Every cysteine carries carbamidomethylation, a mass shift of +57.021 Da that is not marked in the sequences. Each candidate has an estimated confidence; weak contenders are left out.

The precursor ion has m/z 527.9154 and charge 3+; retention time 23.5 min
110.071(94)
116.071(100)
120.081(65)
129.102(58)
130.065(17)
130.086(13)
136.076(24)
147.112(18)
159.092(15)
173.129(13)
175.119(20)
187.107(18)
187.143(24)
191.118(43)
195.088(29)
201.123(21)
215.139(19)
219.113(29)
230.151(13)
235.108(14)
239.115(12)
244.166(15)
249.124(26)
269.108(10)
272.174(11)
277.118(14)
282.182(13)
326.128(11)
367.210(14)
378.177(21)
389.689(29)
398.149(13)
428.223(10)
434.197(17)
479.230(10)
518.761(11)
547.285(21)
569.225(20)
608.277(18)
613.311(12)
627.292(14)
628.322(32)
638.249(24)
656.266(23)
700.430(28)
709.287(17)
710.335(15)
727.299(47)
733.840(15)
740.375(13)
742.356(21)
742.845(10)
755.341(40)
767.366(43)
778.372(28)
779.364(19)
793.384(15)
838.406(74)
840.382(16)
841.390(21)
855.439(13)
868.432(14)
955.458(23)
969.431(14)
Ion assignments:
mz,ion
116.07,y1+ +P
244.17,y2+ +K
613.31,y5+ +MHT
742.36,y6+ +E
855.44,y7+ +L
428.22,y7++
195.09,b2+ +HG
326.13,b3+ +M
569.23,b5+ +WG
656.27,b6+ +S
727.30,b7+ +A
840.38,b8+ +L
969.43,b9+ +E
733.84,b13++
838.41,y7-NH3+
638.25,b6-H2O+
709.29,b7-H2O+
367.21,HTK internal
398.15,EMH internal
110.07,imm. H
159.09,imm. W
Peptide matches:
1. HGMWGSALEMHTKP, probability 99%
Modifications: none
Elemental formula: C69H104N20O19S2
Matched intensity: 39%
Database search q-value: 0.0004
Measured neutral mass: 1580.724 Da

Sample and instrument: Origin (species): Scophthalmus maximus. Conditions of this sample: material: liver lipid droplets; time: 48 hours post-injection; treatment: PBS injection (control). Protease for the digest: trypsin. Precursors were fragmented using HCD; instrument: Q Exactive HF.